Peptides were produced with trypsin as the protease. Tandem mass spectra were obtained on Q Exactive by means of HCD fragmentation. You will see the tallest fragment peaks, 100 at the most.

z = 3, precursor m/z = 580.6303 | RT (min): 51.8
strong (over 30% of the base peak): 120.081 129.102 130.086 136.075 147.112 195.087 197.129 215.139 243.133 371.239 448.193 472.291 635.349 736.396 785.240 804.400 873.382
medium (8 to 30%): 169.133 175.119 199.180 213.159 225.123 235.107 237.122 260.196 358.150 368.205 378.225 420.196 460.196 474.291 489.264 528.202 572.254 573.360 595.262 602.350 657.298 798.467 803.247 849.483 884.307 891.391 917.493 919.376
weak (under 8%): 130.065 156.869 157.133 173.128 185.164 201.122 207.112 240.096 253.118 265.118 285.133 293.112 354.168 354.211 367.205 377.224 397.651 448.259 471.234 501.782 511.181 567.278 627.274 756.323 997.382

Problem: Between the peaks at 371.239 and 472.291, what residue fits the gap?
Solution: The gap equals 101.052 and corresponds to threonine (T), which has a residue mass of 101.048.

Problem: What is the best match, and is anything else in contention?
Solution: GHYLGEFSITYTPVR
Match confidence: 99%

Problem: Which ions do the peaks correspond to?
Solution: 736.396 [y6] | 136.075 [Y immonium] | 120.081 [F immonium] | 635.349 [y5] | 472.291 [y4] | 371.239 [y3] | 195.087 [b2] | 873.382 [b8-H2O] | 175.119 [y1] | 657.298 [b6] | 358.150 [b3] | 891.391 [b8] | 849.483 [y7] | 471.234 [b4] | 354.211 [y3-NH3]

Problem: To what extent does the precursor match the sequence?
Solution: The theoretical value, m/z 580.6299, yields a relative error of +0.7 ppm.